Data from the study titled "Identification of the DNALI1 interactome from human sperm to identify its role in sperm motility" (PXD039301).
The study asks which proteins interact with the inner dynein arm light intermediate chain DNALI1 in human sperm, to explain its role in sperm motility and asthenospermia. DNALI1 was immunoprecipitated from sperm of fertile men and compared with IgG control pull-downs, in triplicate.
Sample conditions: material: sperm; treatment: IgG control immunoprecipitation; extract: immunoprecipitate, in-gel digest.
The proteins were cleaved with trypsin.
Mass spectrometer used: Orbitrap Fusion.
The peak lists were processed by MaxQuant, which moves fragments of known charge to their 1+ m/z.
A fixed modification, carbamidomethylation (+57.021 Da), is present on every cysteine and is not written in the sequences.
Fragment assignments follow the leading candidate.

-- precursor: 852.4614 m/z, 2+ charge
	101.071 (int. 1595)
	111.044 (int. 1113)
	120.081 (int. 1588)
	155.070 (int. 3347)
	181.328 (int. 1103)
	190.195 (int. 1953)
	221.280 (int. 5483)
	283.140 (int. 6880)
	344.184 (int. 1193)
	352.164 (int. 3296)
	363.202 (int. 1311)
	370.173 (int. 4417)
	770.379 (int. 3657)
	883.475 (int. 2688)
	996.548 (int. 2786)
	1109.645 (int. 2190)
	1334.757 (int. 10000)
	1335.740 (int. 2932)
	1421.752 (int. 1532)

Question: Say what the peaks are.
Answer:
363.202  y3+ +STR
770.379  y6+ +YLM
883.475  y7+ +I
996.548  y8+ +L
1109.645  y9+ +L
1334.757  y11+ +PQ
283.140  b3+ +PGQ
370.173  b4+ +S
352.164  b4-H2O+
101.071  Q immonium

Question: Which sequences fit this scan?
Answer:
- PGQSPQLLIYLMSTR | confident, 99%

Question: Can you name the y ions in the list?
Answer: y3, y6, y7, y8, y9 and y11.

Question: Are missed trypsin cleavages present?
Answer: None present.

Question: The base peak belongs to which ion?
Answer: The signal at m/z 1334.757 corresponds to y11+, namely the last 11 residues (PQLLIYLMSTR), charge 1+.

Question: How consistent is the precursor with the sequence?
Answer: +0.4 ppm, based on a calculated m/z of 852.4611.